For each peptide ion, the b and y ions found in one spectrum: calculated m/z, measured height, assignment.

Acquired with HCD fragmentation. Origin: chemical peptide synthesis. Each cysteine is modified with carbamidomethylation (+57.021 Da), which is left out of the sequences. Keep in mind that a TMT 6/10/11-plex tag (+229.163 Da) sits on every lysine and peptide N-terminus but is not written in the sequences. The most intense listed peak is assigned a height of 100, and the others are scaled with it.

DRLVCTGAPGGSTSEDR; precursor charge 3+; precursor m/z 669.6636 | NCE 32
175.119:50% [y1], 290.146:40% [y2], 453.202:100% [y9^2+], 516.279:30% [b7^2+], 551.797:90% [b8^2+],
808.343:30% [y8], 859.422:30% [b15^2+], 905.396:60% [y9], 916.936:30% [b16^2+], 1102.588:30% [b8]

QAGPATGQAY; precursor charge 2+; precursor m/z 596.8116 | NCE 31
182.081:25% [y1], 253.118:23% [y2], 358.229:10% [b1], 381.177:2% [y3], 429.266:15% [b2],
486.287:44% [b3], 539.246:2% [y5], 654.377:100% [b5], 707.336:1% [y7], 755.425:49% [b6],
812.446:34% [b7], 940.505:48% [b8], 1011.542:7% [b9]

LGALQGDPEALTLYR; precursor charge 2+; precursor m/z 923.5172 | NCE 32
175.119:11% [y1], 338.182:3% [y2], 343.254:15% [b1], 400.276:9% [b2], 451.266:2% [y3],
471.313:15% [b3], 552.314:2% [y4], 584.397:13% [b4], 665.398:2% [y5], 712.456:9% [b5],
736.435:10% [y6], 769.477:2% [b6], 884.504:81% [b7], 962.531:100% [y8], 1077.557:2% [y9],
1110.599:5% [b9], 1134.579:7% [y10], 1262.638:7% [y11], 1294.720:3% [b11], 1375.722:6% [y12],
1395.768:2% [b12], 1446.759:2% [y13], 1503.780:12% [y14], 1508.852:1% [b13], 1671.916:3% [b14]

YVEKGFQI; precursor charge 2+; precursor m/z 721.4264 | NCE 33
393.234:40% [b1], 489.805:27% [b4^2+], 492.302:20% [b2], 518.316:20% [b5^2+], 591.850:47% [b6^2+],
621.345:20% [b3], 655.879:100% [b7^2+], 821.508:20% [y5], 950.551:20% [y6], 1049.619:20% [y7]

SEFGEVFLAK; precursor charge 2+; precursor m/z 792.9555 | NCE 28
317.202:33% [b1], 376.276:100% [y1], 446.245:91% [b2], 447.313:87% [y2], 560.397:42% [y3],
593.313:35% [b3], 650.335:15% [b4], 707.465:71% [y4], 779.377:56% [b5], 806.534:41% [y5],
878.446:53% [b6], 935.576:8% [y6], 992.598:25% [y7], 1025.514:30% [b7], 1138.598:27% [b8],
1139.666:33% [y8], 1209.635:23% [b9], 1268.709:9% [y9]

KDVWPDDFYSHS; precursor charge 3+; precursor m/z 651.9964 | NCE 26
243.109:51% [y2], 294.218:3% [b1^2+], 330.141:26% [y3], 351.731:62% [b2^2+], 401.265:25% [b3^2+],
484.193:5% [y8^2+], 493.204:5% [y4], 494.305:42% [b4^2+], 542.831:3% [b5^2+], 577.233:1% [y9^2+],
600.345:34% [b6^2+], 657.858:100% [b7^2+], 702.455:4% [b2], 731.393:61% [b8^2+], 755.299:6% [y6],
801.523:3% [b3], 812.924:49% [b9^2+], 856.440:69% [b10^2+], 870.326:1% [y7], 967.379:11% [y8],
987.603:6% [b4], 1153.458:2% [y9], 1252.527:5% [y10]

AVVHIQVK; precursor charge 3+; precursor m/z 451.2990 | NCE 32
301.207:5% [b1], 302.205:4% [y3^2+], 318.705:81% [b4^2+], 358.747:3% [y4^2+], 375.247:12% [b5^2+],
376.276:46% [y1], 400.276:23% [b2], 427.276:3% [y5^2+], 439.276:19% [b6^2+], 475.344:57% [y2],
488.811:3% [b7^2+], 499.344:100% [b3], 603.403:64% [y3], 636.403:42% [b4], 716.487:18% [y4],
749.487:3% [b5], 853.546:2% [y5]

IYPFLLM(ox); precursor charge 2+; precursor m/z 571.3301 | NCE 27
166.053:92% [y1], 279.137:63% [y2], 343.254:7% [b1], 392.221:6% [y3], 506.318:20% [b2],
636.343:2% [y5], 750.439:55% [b4], 863.523:100% [b5], 976.607:55% [b6]

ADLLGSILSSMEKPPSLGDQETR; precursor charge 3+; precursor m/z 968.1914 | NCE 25
175.119:8% [y1], 276.167:23% [y2], 301.207:5% [b1], 416.234:20% [b2], 533.268:39% [y4],
550.273:5% [y10^2+], 642.402:12% [b4], 728.901:29% [y11^2+], 786.456:6% [b6], 793.423:8% [y12^2+],
858.943:8% [y13^2+], 899.540:6% [b7], 902.518:100% [b13^2+], 945.975:14% [y15^2+], 1002.485:8% [y9],
1099.538:51% [y10], 1131.086:14% [y19^2+], 1185.653:47% [b19^2+], 1187.628:9% [y20^2+], 1244.170:19% [y21^2+],
1301.683:6% [y22^2+], 1314.204:19% [b21^2+], 1446.771:10% [b12]

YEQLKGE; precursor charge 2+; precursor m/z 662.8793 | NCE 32
393.234:89% [b1], 522.276:94% [b2], 560.842:99% [b5^2+], 589.353:47% [b6^2+], 650.335:88% [b3],
675.424:52% [y4], 763.419:72% [b4], 803.482:81% [y5], 932.525:100% [y6]

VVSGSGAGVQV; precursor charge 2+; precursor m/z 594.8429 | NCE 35
118.086:3% [y1], 246.145:16% [y2], 329.239:10% [b1], 428.307:13% [b2], 515.339:6% [b3],
572.361:5% [b4], 659.393:7% [b5], 716.414:24% [b6], 787.451:23% [b7], 844.473:100% [b8],
943.541:25% [b9]

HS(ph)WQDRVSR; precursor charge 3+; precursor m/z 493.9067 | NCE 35
175.119:37% [y1], 184.118:4% [b1^2+], 259.164:100% [y4^2+], 262.151:11% [y2], 316.677:16% [y5^2+],
361.219:22% [y3], 367.229:20% [b1], 380.707:11% [y6^2+], 473.746:73% [y7^2+], 632.347:2% [y5],
760.406:2% [y6]

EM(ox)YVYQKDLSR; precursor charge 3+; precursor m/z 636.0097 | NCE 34
175.119:40% [y1], 262.151:4% [y2], 359.213:18% [b1], 375.235:100% [y3], 424.264:2% [y5^2+],
488.293:3% [y6^2+], 490.262:6% [y4], 506.248:7% [b2], 569.825:10% [y7^2+], 619.359:8% [y8^2+],
669.312:12% [b3], 700.890:13% [y9^2+], 708.883:4% [b7^2+], 766.397:43% [b8^2+], 768.380:8% [b4],
774.408:7% [y10^2+], 822.939:5% [b9^2+], 866.455:8% [b10^2+], 975.578:2% [y6], 1138.642:3% [y7]

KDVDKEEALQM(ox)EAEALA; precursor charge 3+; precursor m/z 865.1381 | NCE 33
203.139:42% [y2], 294.218:8% [b1^2+], 351.731:35% [b2^2+], 401.265:4% [b3^2+], 458.779:42% [b4^2+],
587.428:12% [b1], 637.408:8% [b5^2+], 701.929:15% [b6^2+], 766.450:50% [b7^2+], 801.969:69% [b8^2+],
858.511:85% [b9^2+], 916.550:23% [b4], 922.540:100% [b10^2+], 996.058:19% [b11^2+], 1060.579:46% [b12^2+],
1096.098:15% [b13^2+], 1160.619:46% [b14^2+], 1196.138:35% [b15^2+]